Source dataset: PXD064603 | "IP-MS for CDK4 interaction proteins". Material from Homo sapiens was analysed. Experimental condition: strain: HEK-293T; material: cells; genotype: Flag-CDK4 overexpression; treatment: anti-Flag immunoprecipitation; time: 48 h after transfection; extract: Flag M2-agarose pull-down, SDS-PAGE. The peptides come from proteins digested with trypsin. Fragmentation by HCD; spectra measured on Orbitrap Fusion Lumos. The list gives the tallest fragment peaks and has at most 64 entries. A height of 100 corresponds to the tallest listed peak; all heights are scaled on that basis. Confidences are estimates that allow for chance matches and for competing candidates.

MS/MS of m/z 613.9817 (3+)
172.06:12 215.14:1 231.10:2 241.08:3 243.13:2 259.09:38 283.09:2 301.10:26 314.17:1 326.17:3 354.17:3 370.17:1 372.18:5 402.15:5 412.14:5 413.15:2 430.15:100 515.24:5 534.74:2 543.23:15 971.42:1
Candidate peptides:
1. IFDLIGLPPEDD[Carbamidomethyl]WPR: 15%
2. IFDLIGLPPED[Carbamidomethyl]DWPR: 15%
3. IFDLIGLPPE[Carbamidomethyl]DDWPR: 10%
Fragment annotation for the leading candidate: 534.74: y(8)++, 971.42: y(7)